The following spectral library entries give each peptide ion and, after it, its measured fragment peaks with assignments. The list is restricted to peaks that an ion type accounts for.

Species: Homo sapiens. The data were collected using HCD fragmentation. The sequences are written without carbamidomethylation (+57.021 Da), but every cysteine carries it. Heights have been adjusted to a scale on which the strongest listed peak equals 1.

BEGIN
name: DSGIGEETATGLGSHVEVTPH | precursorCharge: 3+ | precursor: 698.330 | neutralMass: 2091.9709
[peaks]
110.071	0.103 imm(H),
156.077	0.282 y1+,
185.056	0.242 b2-H2O+,
231.098	0.117 internal-ET,
235.119	0.352 y2-H2O+,
242.076	0.891 b3-H2O+,
253.129	1.000 y2+,
260.088	0.639 b3+,
345.178	0.561 a4+,
354.177	0.099 y3+,
373.175	0.113 b4+,
617.317	0.238 y12++,
652.840	0.105 y13++,
703.361	0.454 y14++,
767.875	0.249 y15++,
832.394	0.104 y16++,
851.899	0.310 y17-H2O++,
860.912	0.841 y17++,
962.460	0.279 y9+,
1132.560	0.214 y11+,
1233.604	0.133 y12+
END
Match confidence: high, 99%

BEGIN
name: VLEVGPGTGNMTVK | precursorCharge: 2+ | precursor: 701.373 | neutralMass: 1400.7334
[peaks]
147.112	0.122 y1+,
185.165	0.896 a2+,
213.159	1.000 b2+,
246.180	0.094 y2+,
313.151	0.091 internal-GPGT,
342.202	0.737 b3+,
399.225	0.107 internal-LEVG,
452.731	0.188 y9++,
478.269	0.097 y4+,
481.238	0.082 y10++,
649.333	0.185 y6+,
807.402	0.203 y8+
END
Match confidence: high, 99%

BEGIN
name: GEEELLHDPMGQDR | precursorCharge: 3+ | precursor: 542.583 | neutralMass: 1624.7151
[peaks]
110.072	0.217 imm(H),
159.077	0.601 a2+,
175.120	0.189 y1+,
187.072	0.562 b2+,
241.083	0.123 internal-EE-H2O,
251.152	0.327 internal-LH,
253.094	0.216 internal-HD,
259.093	0.136 internal-EE,
352.163	0.092 y6++,
366.178	0.091 internal-LHD,
372.178	0.101 internal-EEL,
475.227	0.498 y4+,
478.209	0.341 y8++,
534.747	0.170 y9++,
591.294	0.131 y10++,
606.270	0.113 y5+,
646.809	0.120 y11-H2O++,
655.815	0.264 y11++,
703.322	1.000 y6+,
711.332	0.217 y12-H2O++,
720.337	0.672 y12++,
808.396	0.136 b7+,
818.349	0.390 y7+,
955.413	0.179 y8+
END
Match confidence: high, 99%

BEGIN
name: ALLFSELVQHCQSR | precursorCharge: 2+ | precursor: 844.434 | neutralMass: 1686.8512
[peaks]
110.071	0.280 imm(H),
120.081	0.139 imm(F),
157.134	0.521 a2+,
175.119	0.229 y1+,
185.129	0.858 b2+,
217.082	0.090 internal-SE,
262.152	0.115 y2+,
298.213	0.549 b3+,
330.167	0.105 internal-SEL,
365.194	0.123 internal-VQH,
390.210	0.087 y3+,
477.233	0.122 internal-LFSE,
550.241	0.288 y4+,
622.298	0.098 y10++,
687.299	0.559 y5+,
695.832	0.159 y11++,
752.371	0.090 y12++,
798.330	0.102 y6-NH3+,
815.358	0.756 y6+,
914.427	0.698 y7+,
1027.511	0.491 y8+,
1156.554	0.342 y9+,
1226.566	0.090 y10-NH3+,
1243.586	1.000 y10+,
1390.654	0.675 y11+,
1503.739	0.222 y12+
END
Match confidence: high, 99%